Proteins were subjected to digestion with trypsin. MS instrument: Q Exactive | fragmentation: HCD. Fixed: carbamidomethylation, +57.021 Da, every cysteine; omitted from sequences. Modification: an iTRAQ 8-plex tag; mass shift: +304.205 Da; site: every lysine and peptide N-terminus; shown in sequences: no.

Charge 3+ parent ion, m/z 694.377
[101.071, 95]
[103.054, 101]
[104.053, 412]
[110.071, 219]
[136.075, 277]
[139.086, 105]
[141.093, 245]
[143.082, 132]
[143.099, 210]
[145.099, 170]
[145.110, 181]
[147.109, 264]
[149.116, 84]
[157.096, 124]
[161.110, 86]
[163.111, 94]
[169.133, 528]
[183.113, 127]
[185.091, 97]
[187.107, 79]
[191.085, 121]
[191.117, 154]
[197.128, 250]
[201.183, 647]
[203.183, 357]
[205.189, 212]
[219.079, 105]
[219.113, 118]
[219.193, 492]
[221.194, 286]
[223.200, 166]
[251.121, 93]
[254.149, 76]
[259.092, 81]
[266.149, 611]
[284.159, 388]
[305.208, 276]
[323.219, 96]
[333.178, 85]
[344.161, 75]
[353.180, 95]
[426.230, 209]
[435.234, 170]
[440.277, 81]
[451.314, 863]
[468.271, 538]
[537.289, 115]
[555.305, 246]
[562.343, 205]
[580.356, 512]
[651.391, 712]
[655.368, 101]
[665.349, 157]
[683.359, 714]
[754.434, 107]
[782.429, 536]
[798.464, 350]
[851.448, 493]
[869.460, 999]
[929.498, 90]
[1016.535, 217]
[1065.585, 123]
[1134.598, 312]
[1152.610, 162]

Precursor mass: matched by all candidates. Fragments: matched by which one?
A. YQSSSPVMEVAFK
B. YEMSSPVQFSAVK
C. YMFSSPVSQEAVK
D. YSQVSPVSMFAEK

D (YSQVSPVSMFAEK).

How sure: confident
Peaks accounted for:
451.314: y1
580.356: y2
651.391: y3
798.464: y4
929.498: y5
1016.535: y6
468.271: b1
555.305: b2
683.359: b3
782.429: b4
869.460: b5
1065.585: b7
1152.610: b8
562.343: y2-H2O
537.289: b2-H2O
665.349: b3-H2O
851.448: b5-H2O
1134.598: b8-H2O
440.277: a1
655.368: a3
754.434: a4
157.096: internal-SP-CO
169.133: internal-PV-CO
185.091: internal-SP
187.107: internal-VS
191.085: internal-SM-CO
191.117: internal-FA-CO
197.128: internal-PV
219.079: internal-SM
219.113: internal-FA
266.149: internal-VSP-H2O
284.159: internal-VSP
101.071: immonium Q
104.053: immonium M
136.075: immonium Y
305.208: intact tag